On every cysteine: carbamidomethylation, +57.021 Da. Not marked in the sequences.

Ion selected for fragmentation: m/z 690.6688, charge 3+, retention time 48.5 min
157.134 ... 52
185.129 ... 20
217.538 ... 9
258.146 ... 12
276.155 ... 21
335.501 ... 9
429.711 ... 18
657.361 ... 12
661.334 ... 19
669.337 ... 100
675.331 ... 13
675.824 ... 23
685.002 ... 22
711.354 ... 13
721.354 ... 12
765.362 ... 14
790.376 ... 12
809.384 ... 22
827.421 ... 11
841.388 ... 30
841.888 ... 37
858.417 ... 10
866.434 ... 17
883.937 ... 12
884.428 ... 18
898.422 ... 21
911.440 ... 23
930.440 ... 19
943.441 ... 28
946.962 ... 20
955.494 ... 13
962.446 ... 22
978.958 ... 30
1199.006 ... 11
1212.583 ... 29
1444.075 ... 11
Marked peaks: y(2) +EK (276.155), y(6) (721.354), y(7) +H (858.417), y(7)^2 (429.711), y(15)^2 (943.441), y(16)^2 +A (978.958), b(2) +LA (185.129), b(8) (955.494), b(10) +QE (1212.583), b(11)^2 +H (675.331), b(14)^2 +AM[Oxidation]N (841.388), b(16)^2 +IE (962.446), y(2)-H2O (258.146), y(6)-CH4SO (657.361), y(15)-CH4SO^2 (911.440), y(16)-CH4SO^2 (946.962), a(2) (157.134), prec-CH4SO^3 (669.337), prec-NH3^3 (685.002), b(14)^2 13C (841.888)
Match: LADELRQEQEHAM[Oxidation]NIEK [99%]
Elemental formula: C85H140N26O32S | Calculated mass: 2068.9848 Da | Precursor error: -0.1 ppm | Intensity explained: 69% | Bonds covered: 8 of 16 | Measured neutral mass: 2068.985 Da

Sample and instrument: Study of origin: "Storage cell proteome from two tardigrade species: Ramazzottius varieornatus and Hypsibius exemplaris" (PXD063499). Species listed for the study: Ramazzottius varieornatus and Hypsibius exemplaris. Sample details: material: storage cells; treatment: starved 48 h. Digestion of the proteins employed trypsin. Peptides were fragmented with HCD and the spectra were recorded on Orbitrap Exploris 480.